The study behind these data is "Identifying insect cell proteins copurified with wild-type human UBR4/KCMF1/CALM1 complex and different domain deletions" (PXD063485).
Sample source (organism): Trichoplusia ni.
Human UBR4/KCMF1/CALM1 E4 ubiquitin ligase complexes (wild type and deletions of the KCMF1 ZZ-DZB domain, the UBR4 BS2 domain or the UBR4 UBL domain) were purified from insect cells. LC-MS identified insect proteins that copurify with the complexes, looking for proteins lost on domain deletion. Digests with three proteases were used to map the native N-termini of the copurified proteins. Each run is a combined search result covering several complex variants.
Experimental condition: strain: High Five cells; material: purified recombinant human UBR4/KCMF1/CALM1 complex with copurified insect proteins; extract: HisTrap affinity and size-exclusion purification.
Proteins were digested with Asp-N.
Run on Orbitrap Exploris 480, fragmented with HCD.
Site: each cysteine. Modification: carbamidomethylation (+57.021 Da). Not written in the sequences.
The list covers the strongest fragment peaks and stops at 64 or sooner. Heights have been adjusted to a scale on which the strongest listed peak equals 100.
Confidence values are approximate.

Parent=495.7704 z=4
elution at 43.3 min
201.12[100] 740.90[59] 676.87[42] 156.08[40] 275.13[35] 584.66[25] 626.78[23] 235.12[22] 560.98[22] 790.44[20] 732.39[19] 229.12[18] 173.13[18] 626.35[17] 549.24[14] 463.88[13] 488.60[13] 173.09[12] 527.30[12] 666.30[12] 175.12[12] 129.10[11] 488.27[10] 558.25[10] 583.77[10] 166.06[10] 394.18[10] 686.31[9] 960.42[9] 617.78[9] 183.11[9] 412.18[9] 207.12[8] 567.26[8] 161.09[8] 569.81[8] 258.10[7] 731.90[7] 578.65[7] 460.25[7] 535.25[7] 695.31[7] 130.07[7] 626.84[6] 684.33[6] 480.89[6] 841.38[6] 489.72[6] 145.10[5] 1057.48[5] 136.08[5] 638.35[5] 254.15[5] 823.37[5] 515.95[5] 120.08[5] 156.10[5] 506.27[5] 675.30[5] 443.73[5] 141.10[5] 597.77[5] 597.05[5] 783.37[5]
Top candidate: DLATVQTLQRKHEGVER, probability 0.99
Calculated mass: 1979.0548 Da
Mass error: -1.2 ppm
Share of listed intensity explained: 46%
Backbone bonds with an ion: 9 of 16
From protein: Spectrin alpha chain isoform X1 (LOC113494614, A0A7E5VKL6)
Position in protein: 290-306
Neutral mass: 1979.052 Da
Order not fixed by the main ion series: D1-L2, Q9-E13, G14-E16
Labelled peaks: int. AT-CO at 145.10; int. AT at 173.09; y1 at 175.12; a2 at 201.12; b2 at 229.12; y4 at 460.25; y13^3 at 527.30; y14^3 at 560.98; y9^2 at 569.81; y15^3 at 584.66; y10^2 at 626.35; y11^2 at 676.87; y12-H2O^2 at 731.90; y12-NH3^2 at 732.39; y12^2 at 740.90; y13^2 at 790.44